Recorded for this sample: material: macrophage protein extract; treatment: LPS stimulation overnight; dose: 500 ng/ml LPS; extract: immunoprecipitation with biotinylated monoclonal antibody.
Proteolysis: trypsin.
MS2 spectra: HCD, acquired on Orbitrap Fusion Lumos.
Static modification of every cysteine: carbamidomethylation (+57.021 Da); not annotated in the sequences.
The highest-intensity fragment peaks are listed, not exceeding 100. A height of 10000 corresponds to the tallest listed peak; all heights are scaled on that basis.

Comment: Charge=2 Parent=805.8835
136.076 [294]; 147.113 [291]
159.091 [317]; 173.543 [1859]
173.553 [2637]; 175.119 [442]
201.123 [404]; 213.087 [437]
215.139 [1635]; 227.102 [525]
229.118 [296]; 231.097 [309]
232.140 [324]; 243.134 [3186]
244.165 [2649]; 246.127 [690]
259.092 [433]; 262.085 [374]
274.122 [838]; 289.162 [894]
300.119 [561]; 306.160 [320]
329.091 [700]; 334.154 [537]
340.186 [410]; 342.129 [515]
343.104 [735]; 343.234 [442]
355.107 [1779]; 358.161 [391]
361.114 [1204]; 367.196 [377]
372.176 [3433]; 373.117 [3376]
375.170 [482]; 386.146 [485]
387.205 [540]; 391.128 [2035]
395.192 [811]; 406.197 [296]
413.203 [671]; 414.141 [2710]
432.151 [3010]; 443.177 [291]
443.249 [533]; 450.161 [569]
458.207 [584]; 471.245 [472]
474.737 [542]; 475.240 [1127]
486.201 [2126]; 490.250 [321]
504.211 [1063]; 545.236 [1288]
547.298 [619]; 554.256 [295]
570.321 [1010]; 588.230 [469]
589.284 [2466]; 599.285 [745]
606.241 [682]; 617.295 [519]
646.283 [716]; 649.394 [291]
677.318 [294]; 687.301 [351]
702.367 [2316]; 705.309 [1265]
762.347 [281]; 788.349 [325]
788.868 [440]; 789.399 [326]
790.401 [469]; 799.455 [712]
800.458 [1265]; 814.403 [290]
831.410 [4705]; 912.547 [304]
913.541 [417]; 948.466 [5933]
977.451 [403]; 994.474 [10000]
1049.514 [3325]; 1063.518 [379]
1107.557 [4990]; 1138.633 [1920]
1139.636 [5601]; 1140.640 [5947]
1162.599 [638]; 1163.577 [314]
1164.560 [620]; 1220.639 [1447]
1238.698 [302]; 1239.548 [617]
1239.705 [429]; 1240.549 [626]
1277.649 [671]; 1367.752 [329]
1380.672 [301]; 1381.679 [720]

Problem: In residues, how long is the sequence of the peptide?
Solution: 13 residues in total.

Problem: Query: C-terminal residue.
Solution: That is arginine (R).

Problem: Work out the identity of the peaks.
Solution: 175.119: y1, 232.140: y2, 289.162: y3, 475.240: y4, 589.284: y5, 702.367: y6, 831.410: y7, 994.474: y8, 1107.557: y9, 1220.639: y10, 1380.672: y11, 231.097: b2, 391.128: b3, 504.211: b4, 617.295: b5, 977.451: y8-17, 213.087: b2-18, 373.117: b3-18, 486.201: b4-18, 599.285: b5-18, 762.347: b6-18, 375.170: int. TCL, 387.205: int. CLL, 406.197: int. LYE, 136.076: Y immonium, 159.091: W immonium

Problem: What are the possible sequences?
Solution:
1) ETCLLYEINWGGR, probability 99%
Likely also present: IEEVPELPLVVEDK (2+, m/z 804.94): 147.113: y1, 243.134: b2, 372.176: b3, 471.245: b4, 490.250: y4, 799.455: y7, 1138.633: y10